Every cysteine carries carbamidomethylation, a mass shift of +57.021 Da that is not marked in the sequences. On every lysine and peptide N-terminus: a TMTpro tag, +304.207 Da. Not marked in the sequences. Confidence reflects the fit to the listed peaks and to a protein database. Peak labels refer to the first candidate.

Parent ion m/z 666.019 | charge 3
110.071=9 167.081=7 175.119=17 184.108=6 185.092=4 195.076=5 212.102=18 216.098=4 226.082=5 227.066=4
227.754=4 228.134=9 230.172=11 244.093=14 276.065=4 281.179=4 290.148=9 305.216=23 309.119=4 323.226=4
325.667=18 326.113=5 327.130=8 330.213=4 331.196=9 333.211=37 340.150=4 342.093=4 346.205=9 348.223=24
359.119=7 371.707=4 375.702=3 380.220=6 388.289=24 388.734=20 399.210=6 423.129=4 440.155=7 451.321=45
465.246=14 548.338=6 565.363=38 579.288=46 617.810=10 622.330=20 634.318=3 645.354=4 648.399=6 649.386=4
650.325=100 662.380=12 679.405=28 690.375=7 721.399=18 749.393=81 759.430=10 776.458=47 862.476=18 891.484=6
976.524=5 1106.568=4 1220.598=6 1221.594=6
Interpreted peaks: {"451.32": "y1 +K", "565.36": "y2 +N", "679.41": "y3 +N", "776.46": "y4 +P", "388.73": "y4++", "891.48": "y5 +D", "465.25": "b1 +C", "579.29": "b2 +N", "650.33": "b3 +A", "749.39": "b4 +V", "862.48": "b5 +I", "976.52": "b6 +N", "1220.60": "b8 +ED", "548.34": "y2-NH3", "662.38": "y3-NH3", "759.43": "y4-NH3", "380.22": "y4-NH3++", "622.33": "a3", "721.40": "a4", "184.11": "int PN-CO", "212.10": "int PN", "216.10": "int NE-CO", "226.08": "int NE-H2O", "228.13": "int IN", "244.09": "int NE", "327.13": "int DPN", "359.12": "int NED", "305.22": "tag ion", "1221.59": "b8 13C"}
Peptide: CNAVINEDPNNK [99%]
Molecular formula: C71[13C]14H140N20[15N]4O28S
Monoisotopic mass: 1995.0341 Da
Bond coverage: 11 of 11
Organism: Homo sapiens

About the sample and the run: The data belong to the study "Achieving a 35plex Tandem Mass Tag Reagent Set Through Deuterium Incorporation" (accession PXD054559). Sample species: Homo sapiens. Conditions of this sample: material: cells. The enzyme used for digestion was trypsin. Fragmented using HCD.